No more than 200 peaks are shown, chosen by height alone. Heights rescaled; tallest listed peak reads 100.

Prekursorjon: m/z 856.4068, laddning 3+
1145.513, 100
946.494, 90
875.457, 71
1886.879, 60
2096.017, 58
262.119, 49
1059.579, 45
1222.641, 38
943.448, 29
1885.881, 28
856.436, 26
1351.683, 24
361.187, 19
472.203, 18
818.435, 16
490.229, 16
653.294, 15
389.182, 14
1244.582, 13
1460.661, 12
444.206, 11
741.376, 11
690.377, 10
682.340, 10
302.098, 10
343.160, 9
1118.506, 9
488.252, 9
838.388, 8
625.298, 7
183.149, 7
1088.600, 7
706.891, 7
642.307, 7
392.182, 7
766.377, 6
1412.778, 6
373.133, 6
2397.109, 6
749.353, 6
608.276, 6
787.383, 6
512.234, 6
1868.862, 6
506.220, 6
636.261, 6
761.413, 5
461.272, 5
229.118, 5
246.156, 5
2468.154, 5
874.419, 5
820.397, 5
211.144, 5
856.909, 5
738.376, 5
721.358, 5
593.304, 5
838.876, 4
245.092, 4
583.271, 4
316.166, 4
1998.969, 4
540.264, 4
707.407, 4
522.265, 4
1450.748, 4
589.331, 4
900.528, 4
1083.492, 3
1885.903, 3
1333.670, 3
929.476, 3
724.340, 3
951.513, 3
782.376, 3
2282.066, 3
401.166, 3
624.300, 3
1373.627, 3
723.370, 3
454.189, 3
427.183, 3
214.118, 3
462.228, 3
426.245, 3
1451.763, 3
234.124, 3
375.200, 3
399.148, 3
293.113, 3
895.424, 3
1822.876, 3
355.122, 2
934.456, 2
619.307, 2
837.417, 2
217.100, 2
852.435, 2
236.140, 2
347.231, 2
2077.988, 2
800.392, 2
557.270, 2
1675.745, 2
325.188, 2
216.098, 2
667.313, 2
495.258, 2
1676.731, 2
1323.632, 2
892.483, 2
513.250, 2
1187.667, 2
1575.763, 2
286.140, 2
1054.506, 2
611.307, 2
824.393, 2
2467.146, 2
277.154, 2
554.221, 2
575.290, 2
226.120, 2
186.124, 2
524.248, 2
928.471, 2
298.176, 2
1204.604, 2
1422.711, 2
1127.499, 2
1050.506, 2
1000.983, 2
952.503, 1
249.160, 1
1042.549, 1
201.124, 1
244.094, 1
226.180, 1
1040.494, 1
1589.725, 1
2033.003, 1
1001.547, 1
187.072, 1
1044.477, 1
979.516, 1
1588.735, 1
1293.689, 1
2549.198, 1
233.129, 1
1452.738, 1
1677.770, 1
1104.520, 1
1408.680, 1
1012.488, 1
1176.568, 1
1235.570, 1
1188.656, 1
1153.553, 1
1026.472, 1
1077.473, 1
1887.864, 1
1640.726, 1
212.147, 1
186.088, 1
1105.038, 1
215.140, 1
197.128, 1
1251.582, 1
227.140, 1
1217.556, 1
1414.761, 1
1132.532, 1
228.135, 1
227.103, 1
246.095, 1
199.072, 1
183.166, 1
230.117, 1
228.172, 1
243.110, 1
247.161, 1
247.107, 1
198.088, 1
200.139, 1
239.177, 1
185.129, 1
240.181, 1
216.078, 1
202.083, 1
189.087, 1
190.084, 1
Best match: VANGEPLPLSQS(fo)EVPM(ox)SGHAFEAR, 0.20; alternatively VANGEPLPLS(fo)QSEVPM(ox)SGHAFEAR, 0.20
The peaks do not settle the modification site.
Observed mass: 2566.199 Da
Matched peaks for the first candidate: 246.16 = y2, 247.16 = y2 M+1, 375.20 = y3, 454.19 = b5-NH3, 522.27 = y4, 575.29 = y5-H2O, 593.30 = y5, 787.38 = y7, 838.88 = y15++, 874.42 = y8, 895.42 = y16++, 1040.49 = y19-NH3++, 1054.51 = y10-CH4SO, 1104.52 = y20-H2O++, 1118.51 = y10, 1204.60 = b12-NH3, 1589.73 = y14, 1822.88 = y17-CH4SO, 1868.86 = y17-H2O, 1886.88 = y17, 2033.00 = y19-CH4SO, 2397.11 = y22, 2468.15 = y23

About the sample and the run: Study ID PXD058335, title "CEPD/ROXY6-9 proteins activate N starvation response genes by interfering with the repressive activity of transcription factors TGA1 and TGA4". The sample is from Arabidopsis thaliana. Conditions of this sample: strain: Col-0; material: root; treatment: biotin 150 µM, 1 h; extract: streptavidin pull-down of biotinylated proteins. Proteolysis: trypsin. Which instrument? Q Exactive HF. Fragments with a clear isotope pattern were recalculated as singly charged ions.